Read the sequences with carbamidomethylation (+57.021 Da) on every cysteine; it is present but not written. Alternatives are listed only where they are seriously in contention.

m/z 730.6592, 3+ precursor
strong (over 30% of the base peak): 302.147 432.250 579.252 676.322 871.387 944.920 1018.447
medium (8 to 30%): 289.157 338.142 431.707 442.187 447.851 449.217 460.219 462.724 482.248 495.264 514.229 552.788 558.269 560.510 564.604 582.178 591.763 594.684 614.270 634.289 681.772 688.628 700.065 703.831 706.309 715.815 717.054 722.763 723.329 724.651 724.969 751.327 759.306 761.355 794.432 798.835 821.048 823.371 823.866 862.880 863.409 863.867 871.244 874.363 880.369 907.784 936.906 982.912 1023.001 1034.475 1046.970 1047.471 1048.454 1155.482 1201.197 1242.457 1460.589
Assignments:
y3 +ERK: 432.250
y5 +ED: 676.322
y6^2 +W: 431.707
y8 +AT: 1034.475
y14^2: 871.387
y15^2 +F: 944.920
y16^2 +F: 1018.447
y17^2 +G: 1046.970
b3 +PGF: 302.147
b4 +F: 449.217
b7 +PSQ: 761.355
b9^2 +EH: 514.229
b11^2 +EA: 614.270
y11-H2O^2: 706.309
y14-NH3^2: 862.880
p-H2O^3: 724.651
int. HEA: 338.142
int. PSQE: 442.187
int. PSQEH: 579.252
y17^2 isotope: 1047.471
Matches:
1. PGFFPSQEHEATWEDERK, 99%
Mods: none | Theoretical neutral mass: 2188.9814 Da | Share of listed intensity explained: 51% | Cleavages seen: 11 of 17 | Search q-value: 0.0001 | Observed mass: 2188.956 Da | Order taken from the database: P5-Q7, E8-H9, E14-D15, E16-K18

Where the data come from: Proteins were cut into peptides with trypsin. Spectra were acquired on timsTOF Pro.